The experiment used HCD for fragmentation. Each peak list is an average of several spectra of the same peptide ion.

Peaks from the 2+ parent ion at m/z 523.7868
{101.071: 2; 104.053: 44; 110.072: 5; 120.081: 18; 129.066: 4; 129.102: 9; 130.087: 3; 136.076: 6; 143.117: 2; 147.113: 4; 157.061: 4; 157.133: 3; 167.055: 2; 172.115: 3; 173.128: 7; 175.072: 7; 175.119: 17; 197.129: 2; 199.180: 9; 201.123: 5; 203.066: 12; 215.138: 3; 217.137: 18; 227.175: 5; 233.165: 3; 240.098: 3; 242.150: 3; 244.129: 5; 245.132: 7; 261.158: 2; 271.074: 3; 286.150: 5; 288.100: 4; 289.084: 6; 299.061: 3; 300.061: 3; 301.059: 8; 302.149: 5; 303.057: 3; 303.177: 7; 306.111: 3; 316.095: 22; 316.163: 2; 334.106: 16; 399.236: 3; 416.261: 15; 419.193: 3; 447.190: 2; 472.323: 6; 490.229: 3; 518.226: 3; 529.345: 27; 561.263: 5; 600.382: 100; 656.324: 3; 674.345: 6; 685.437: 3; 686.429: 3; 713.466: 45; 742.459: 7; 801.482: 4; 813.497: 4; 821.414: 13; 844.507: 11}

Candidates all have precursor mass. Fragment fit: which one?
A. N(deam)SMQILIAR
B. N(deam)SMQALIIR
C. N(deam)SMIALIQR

Answer C: N(deam)SMIALIQR. Matched b and y ion counts: 6 for A, 5 for B and 11 for C.

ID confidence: 99%
Interpreted peaks: 175.119 y1, 303.177 y2, 416.261 y3, 529.345 y4, 600.382 y5, 713.466 y6, 844.507 y7, 203.066 b2, 334.106 b3, 447.190 b4, 518.226 b5, 286.150 y2-NH3, 399.236 y3-NH3, 316.095 b3-H2O, 175.072 a2, 306.111 a3, 419.193 a4, 490.229 a5, 199.180 int(LI-CO), 217.137 int(MI-CO), 227.175 int(LI), 242.150 int(IQ), 245.132 int(MI), 101.071 Imm-Q, 104.053 Imm-M